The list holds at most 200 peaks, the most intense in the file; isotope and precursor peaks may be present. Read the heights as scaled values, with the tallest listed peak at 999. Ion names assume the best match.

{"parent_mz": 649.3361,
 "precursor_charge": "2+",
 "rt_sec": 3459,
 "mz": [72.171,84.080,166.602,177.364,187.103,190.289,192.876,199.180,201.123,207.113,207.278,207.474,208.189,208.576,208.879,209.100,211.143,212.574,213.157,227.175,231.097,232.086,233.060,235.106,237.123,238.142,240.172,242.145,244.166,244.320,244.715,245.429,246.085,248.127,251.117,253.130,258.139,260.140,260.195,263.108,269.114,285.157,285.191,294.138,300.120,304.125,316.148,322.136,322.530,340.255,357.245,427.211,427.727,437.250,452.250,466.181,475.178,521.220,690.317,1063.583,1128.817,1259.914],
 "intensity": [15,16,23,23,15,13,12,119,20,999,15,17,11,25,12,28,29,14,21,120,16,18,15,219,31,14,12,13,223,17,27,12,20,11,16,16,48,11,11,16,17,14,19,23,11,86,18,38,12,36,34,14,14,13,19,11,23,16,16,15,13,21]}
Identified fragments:
ion	m/z
y(2)	244.166
y(3)	357.245
y(9)	1063.583
b(2)	235.106
b(3)	322.136
b(3)-H2O	304.125
a(2)	207.113
a(3)	294.138
int. LP	211.143
int. VL	213.157
int. SVE	316.148
int. VEEY	521.220
imm K-NH3	84.080
Best match: SFSVEEYVLPK [fairly confident]
Chemical formula: C61H92N12O19 | Precursor error: -1.9 ppm | Explained intensity: 62%

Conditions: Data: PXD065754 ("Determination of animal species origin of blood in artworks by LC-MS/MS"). Recorded for this sample: extract: tryptic peptide digest. Digestion enzyme: trypsin. Instrument: timsTOF HT.